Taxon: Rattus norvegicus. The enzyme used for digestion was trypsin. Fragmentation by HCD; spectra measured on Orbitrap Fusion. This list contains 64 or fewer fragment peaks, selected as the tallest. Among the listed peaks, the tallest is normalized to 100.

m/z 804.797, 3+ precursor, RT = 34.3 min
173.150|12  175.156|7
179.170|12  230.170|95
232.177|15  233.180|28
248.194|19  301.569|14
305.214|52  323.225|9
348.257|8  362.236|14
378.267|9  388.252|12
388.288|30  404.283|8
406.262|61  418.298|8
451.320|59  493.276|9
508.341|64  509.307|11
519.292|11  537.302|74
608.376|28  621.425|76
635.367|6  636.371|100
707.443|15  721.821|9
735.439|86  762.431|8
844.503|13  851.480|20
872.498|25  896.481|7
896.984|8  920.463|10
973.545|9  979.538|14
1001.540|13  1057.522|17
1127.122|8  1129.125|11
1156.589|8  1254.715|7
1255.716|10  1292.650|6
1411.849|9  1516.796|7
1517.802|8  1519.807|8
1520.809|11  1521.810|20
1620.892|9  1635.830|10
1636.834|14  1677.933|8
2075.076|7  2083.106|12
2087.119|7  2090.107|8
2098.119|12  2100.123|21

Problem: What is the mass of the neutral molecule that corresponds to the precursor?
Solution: 2411.369 Da [(m/z − 1.00728) × 3].

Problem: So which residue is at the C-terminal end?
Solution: The residue is lysine (K).

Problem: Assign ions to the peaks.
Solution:
- 305.214: tag ion
- 378.267: a(1)
- 406.262: b(1)
- 451.320: y(1)
- 508.341: y(2)
- 509.307: a(2)
- 519.292: b(2)-H2O
- 537.302: b(2)
- 608.376: a(3)
- 621.425: y(3)
- 636.371: b(3)
- 707.443: a(4)
- 735.439: b(4)
- 762.431: y(8)-NH3²⁺
- 844.503: a(5)
- 851.480: y(5)
- 872.498: b(5)
- 896.481: b(10)²⁺
- 896.984: b(10)²⁺ 13C
- 973.545: a(6)
- 979.538: y(6)
- 1001.540: b(6)
- 1411.849: y(7)
- 1677.933: y(9)

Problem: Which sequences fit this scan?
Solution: [+304.2071]-TMVVHEK[+304.2071]QDDLGK[+304.2071]
Posterior probability: 99%

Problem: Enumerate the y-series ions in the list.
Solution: y1, y2, y3, y5, y6, y7 and y9.

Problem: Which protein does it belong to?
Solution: Superoxide dismutase [Cu-Zn] (Sod1, P07632), residues 117 to 129; number of other genes with the same peptide: 1.

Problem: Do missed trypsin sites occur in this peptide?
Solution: 1 missed: after K7.

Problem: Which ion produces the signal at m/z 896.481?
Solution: At m/z 896.481: b(10)²⁺, corresponding to the first 10 residues (TMVVHEKQDD), charge 2+.